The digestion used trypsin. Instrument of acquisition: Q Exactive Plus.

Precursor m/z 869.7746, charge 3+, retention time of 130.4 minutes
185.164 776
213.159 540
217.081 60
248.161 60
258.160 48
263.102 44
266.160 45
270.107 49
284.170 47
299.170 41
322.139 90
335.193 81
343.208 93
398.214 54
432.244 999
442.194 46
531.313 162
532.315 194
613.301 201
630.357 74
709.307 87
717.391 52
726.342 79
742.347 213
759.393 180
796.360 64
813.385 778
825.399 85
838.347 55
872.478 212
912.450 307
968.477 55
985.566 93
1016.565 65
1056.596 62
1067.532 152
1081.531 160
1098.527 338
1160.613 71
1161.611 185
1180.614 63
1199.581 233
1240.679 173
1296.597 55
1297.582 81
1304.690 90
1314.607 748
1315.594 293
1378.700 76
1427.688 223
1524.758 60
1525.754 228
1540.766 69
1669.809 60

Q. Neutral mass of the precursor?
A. The expression (m/z − 1.00728) × 3 evaluates to 2606.302 Da.

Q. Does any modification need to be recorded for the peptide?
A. Yes, the peptide is modified: deamidation on N14.

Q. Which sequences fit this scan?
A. VLGPDSAANLELIN[+0.9840]TWVAENTNHK (firm, 99%)

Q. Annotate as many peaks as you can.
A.
ion	m/z
y7	813.39
a2	185.16
y11	1314.61
b2	213.16
y9	1098.53
y8	912.45
y10	1199.58
y12	1427.69
y6	742.35
y5	613.30
b11	1067.53
b9	825.40
y11-NH3	1297.58
y13	1540.77
y7-NH3	796.36
b12	1180.61
int N[+0.9840]T	217.08
y14	1669.81
y11-H2O	1296.60
y3	398.21
int GPD	270.11
y2	284.17
int PDSAA	442.19
y2-H2O	266.16
int ANL	299.17